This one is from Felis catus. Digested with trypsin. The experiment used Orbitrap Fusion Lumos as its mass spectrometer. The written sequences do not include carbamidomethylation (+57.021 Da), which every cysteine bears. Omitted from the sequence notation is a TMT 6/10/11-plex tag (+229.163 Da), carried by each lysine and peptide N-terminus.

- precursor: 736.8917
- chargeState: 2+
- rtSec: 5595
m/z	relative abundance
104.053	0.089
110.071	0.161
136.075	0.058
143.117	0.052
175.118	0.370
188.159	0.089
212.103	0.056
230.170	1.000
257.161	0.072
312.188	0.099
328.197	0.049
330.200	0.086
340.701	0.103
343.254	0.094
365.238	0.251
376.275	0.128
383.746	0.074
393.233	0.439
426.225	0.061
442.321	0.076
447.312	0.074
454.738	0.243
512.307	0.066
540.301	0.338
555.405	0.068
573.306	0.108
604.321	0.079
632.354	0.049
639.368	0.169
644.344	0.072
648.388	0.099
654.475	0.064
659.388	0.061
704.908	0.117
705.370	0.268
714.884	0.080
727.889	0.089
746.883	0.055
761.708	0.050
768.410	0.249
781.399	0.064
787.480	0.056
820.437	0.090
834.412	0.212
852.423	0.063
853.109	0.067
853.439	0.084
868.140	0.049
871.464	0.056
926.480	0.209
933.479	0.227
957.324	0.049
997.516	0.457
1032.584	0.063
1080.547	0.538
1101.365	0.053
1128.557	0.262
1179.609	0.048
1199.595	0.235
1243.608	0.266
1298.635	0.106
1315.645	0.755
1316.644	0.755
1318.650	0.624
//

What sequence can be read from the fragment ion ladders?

Since the precursor at m/z 736.8917 has charge 2+, its neutral mass is 1471.769 Da.

y series, read from the C-terminus, starting from water plus a proton (19.018):
y1 175.118: +156.100 = R
y(n) 604.321: +429.203 = an unassigned stretch
y(n) 705.370: +101.049 = T
y(n) 834.412: +129.042 = E
y(n) 933.479: +99.067 = V
y(n) 1080.547: +147.068 = F
Remaining mass between the last y ion and MH+: 392.23 = Y with the terminal +229.16

Start at 1.007 (a proton) and follow the b series from the N-terminus:
b1 393.233: +392.226 = Y with the terminal +229.16
b2 540.301: +147.068 = F
b3 639.368: +99.067 = V
b4 768.410: +129.042 = E
b6 926.480: +158.070 = a gap, perhaps A + S, or G + T
b7 997.516: +71.036 = A
b8 1128.557: +131.041 = M
b9 1199.595: +71.038 = A
Remainder from the last b ion to MH+ minus water: 255.17 = a gap, perhaps R + V

The complement of y 604.321 lies 57.02 from b 926.480: G
The complement of y 175.118 lies 99.07 from b 1199.595: V

Result: YFVETGAMAVR, 1471.770 Da (calculated).

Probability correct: 99%
Peak identities: 175.118 y1, 604.321 y6, 705.370 y7, 834.412 y8, 933.479 y9, 1080.547 y10, 393.233 b1, 540.301 b2, 639.368 b3, 768.410 b4, 926.480 b6, 997.516 b7, 1128.557 b8, 1199.595 b9, 257.161 y2-NH3, 328.197 y3-NH3, 365.238 a1, 512.307 a2, 727.889 precursor-H2O++, 104.053 imm M, 136.075 imm Y, 230.170 whole tag